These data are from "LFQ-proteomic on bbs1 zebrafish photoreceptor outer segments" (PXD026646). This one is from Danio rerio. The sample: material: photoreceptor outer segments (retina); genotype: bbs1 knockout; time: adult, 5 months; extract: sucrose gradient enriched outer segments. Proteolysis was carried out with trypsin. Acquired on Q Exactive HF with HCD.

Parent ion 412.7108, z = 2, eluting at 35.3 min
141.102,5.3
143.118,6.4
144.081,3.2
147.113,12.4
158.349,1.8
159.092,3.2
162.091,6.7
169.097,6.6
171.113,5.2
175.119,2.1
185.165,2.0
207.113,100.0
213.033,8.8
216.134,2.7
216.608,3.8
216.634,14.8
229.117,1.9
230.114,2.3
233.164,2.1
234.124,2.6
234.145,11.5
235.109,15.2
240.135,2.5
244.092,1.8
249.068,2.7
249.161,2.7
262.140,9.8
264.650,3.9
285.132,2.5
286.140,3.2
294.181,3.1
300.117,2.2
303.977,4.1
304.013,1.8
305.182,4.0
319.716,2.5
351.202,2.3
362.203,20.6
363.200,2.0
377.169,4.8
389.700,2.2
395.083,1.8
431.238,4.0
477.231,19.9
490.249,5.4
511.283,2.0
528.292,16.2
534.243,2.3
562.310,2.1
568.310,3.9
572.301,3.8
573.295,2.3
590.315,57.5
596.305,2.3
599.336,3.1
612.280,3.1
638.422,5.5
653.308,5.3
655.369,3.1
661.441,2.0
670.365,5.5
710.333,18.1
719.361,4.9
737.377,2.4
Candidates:
  SFLDGASK (very strong)
Elemental formula: C36H57N9O13
Monoisotopic mass: 823.4076 Da
Mass error: -0.6 ppm
Backbone bonds with an ion: 7 of 7
Protein's organism: Danio rerio
Observed mass: 823.407 Da
Order not shown by the fragments: none
Peak identities:
- 147.113: y(1)
- 234.145: y(2)
- 305.182: y(3)
- 362.203: y(4)
- 477.231: y(5)
- 590.315: y(6)
- 737.377: y(7)
- 235.109: b(2)
- 216.134: y(2)-H2O
- 230.114: y(5)-H2O++
- 572.301: y(6)-H2O
- 207.113: a(2)
- 229.117: LD internal
- 244.092: DGA internal
- 286.140: LDG internal